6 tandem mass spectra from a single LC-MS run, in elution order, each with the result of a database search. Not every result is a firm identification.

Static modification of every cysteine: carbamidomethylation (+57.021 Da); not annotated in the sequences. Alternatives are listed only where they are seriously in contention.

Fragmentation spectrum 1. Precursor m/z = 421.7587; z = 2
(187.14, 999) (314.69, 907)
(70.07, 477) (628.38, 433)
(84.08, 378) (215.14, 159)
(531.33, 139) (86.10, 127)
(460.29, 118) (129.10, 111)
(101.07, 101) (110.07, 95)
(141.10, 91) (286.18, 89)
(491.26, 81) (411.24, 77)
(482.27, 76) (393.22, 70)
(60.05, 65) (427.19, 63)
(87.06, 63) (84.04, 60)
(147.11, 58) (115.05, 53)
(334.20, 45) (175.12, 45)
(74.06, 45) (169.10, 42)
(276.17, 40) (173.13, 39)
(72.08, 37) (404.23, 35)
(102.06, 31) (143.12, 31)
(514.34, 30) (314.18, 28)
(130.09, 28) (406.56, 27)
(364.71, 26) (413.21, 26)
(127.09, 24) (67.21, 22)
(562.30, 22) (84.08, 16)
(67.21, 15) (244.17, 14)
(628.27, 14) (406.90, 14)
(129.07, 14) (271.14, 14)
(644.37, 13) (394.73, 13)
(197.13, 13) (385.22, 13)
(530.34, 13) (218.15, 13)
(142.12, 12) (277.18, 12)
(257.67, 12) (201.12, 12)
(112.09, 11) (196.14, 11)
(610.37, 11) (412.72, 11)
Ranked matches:
#1 TLPAK(+114.04)AK (good)
Fragment matches: 70.07: imm. P, 74.06: a1, 84.08: imm. K-NH3, 86.10: imm. L/I, 129.10: y1-H2O, 130.09: y1-NH3, 141.10: int PA-CO, 147.11: y1, 169.10: int PA, 187.14: a2, 197.13: b2-H2O, 201.12: y2-NH3, 215.14: b2, 218.15: y2, 314.18: int AK(+114.04), 314.69: y5^2, 385.22: int AK(+114.04)A, 411.24: int PAK(+114.04), 460.29: y3, 482.27: int PAK(+114.04)A, 531.33: y4, 628.38: y5

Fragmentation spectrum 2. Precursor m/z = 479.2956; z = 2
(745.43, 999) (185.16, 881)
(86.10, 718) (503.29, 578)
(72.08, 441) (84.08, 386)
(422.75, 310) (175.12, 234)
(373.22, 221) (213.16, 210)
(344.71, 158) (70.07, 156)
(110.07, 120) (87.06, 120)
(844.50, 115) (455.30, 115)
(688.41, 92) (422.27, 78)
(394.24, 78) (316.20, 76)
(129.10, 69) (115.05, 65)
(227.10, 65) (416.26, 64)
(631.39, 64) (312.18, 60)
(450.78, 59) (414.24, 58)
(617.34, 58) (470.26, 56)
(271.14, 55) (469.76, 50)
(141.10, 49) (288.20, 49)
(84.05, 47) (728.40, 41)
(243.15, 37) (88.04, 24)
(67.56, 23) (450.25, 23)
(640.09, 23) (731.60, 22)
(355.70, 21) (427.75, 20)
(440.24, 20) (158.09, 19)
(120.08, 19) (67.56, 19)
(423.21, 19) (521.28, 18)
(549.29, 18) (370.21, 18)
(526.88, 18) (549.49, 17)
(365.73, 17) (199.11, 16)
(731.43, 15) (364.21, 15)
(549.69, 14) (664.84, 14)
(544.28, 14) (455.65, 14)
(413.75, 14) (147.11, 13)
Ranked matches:
#1 LVK(+114.04)SQLR (good)
Fragment matches: 72.08: imm. V, 84.05: imm. Q-NH3, 86.10: imm. L/I, 158.09: y1-NH3, 175.12: y1, 185.16: a2, 213.16: b2, 243.15: y4-H2O^2, 288.20: y2, 364.21: y5-H2O^2, 373.22: y5^2, 413.75: y6-H2O^2, 414.24: y6-NH3^2, 416.26: y3, 422.75: y6^2, 455.30: b3, 503.29: y4, 728.40: y5-NH3, 745.43: y5, 844.50: y6

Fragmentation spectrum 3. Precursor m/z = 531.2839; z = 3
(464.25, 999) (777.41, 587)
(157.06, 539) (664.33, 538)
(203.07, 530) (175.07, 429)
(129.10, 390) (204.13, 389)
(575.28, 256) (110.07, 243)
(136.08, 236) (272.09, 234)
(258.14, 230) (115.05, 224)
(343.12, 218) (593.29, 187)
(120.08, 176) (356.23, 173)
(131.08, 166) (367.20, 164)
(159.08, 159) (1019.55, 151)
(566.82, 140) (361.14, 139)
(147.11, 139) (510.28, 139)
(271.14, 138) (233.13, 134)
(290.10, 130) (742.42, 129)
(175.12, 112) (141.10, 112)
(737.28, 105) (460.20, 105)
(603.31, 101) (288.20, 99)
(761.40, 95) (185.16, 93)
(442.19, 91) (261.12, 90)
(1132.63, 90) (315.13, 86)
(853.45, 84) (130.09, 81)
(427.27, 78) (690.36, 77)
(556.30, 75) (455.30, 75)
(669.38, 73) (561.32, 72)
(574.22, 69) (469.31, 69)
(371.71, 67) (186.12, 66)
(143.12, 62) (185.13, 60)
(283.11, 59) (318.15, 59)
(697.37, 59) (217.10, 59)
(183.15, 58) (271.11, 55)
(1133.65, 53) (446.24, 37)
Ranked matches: none found

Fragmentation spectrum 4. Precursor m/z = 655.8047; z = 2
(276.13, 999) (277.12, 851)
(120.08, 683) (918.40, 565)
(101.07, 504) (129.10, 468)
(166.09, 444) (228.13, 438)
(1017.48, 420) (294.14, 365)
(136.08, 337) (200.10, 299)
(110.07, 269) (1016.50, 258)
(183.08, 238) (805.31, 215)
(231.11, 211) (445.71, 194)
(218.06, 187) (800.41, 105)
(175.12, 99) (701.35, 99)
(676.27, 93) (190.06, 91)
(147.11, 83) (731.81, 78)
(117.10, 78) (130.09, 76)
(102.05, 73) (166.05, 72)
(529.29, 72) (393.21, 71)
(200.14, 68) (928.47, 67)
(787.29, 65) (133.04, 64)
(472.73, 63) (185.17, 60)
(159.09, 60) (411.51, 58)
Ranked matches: no confident match

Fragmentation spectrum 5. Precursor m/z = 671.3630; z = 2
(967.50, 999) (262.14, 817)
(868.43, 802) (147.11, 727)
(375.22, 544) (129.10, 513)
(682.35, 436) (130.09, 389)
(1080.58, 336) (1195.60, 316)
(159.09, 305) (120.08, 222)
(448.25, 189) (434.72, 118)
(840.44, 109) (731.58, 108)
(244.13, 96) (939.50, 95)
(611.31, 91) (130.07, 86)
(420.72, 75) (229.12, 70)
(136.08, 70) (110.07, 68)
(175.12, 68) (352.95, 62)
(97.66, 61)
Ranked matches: unassigned

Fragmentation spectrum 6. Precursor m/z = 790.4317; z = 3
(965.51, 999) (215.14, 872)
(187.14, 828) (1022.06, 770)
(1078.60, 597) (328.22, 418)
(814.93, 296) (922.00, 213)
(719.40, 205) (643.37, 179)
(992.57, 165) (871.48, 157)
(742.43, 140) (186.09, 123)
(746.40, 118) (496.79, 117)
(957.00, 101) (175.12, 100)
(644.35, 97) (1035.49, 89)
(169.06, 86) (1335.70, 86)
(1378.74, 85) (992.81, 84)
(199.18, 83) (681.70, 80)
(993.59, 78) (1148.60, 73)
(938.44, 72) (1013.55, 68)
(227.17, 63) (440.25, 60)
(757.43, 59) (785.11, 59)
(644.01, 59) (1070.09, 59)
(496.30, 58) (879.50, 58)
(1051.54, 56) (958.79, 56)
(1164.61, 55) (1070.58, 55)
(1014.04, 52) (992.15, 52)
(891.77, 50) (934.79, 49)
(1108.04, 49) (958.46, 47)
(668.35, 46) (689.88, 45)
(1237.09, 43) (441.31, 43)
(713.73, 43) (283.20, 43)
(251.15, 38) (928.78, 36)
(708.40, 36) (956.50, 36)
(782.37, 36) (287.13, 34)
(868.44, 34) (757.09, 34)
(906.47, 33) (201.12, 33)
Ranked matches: unidentified

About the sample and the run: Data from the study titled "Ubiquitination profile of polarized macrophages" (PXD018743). The analysed material came from Mus musculus. Urea lysis, DTT reduction, iodoacetamide alkylation, trypsin digestion, C18 desalting, K-ε-GG antibody enrichment (PTMScan); nanoLC on 30 cm C18 column, Q Exactive Plus data-dependent top 10, positive mode. Experimental condition: material: macrophages; treatment: lipopolysaccharide; extract: K-ε-GG ubiquitin remnant peptide enrichment. The enzyme used for digestion was trypsin. Acquired with HCD fragmentation.